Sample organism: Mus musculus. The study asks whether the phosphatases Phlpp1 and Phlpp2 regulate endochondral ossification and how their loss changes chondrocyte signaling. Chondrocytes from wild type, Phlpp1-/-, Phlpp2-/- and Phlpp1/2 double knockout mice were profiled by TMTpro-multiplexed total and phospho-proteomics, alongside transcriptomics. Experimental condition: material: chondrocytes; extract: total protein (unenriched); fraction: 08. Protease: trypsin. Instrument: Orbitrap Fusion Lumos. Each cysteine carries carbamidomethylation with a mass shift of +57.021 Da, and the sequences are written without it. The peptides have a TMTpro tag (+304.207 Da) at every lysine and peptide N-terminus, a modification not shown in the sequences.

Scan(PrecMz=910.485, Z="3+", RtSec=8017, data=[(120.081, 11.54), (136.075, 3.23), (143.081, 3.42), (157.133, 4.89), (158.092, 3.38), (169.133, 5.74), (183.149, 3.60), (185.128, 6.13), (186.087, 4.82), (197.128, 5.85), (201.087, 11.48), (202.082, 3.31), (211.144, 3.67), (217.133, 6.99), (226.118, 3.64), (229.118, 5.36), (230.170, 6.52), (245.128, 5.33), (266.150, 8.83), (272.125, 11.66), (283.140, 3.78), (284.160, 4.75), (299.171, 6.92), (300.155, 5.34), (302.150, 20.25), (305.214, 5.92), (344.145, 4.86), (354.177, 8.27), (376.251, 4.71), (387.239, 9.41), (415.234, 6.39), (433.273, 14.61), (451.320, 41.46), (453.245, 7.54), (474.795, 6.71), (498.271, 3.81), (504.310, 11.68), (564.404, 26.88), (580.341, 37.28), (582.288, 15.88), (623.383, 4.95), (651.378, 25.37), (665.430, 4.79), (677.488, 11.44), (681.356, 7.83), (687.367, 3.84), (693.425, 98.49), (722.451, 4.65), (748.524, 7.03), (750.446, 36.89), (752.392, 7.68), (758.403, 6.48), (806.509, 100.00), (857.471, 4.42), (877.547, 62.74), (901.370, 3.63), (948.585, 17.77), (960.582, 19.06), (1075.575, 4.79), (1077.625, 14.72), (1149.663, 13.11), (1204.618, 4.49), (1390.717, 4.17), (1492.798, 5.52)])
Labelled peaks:
* 120.081 = Imm-F
* 143.081 = int(AA)
* 157.133 = int(LA-CO)
* 183.149 = int(IP-CO)
* 185.128 = int(LA)
* 201.087 = int(AE)
* 202.082 = int(SN)
* 211.144 = int(IP)
* 217.133 = int(PF-CO)
* 229.118 = int(ID)
* 245.128 = int(PF)
* 272.125 = int(AAE)
* 300.155 = int(AID)
* 302.150 = int(PFG)
* 305.214 = tag ion
* 344.145 = int(IDD)
* 415.234 = int(IPFG)
* 433.273 = b1
* 580.341 = b2
* 665.430 = a3
* 693.425 = b3
* 806.509 = b4
* 877.547 = b5
* 948.585 = b6
* 1077.625 = b7
Candidates, best first:
1. QFLLAAEAIDDIPFGITSNSGVF [0.90]
Calculated monoisotopic mass: 2728.4284 Da
Bond coverage: 7 of 22
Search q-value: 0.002
Neutral mass: 2728.433 Da
Order not shown by the fragments: A8-F23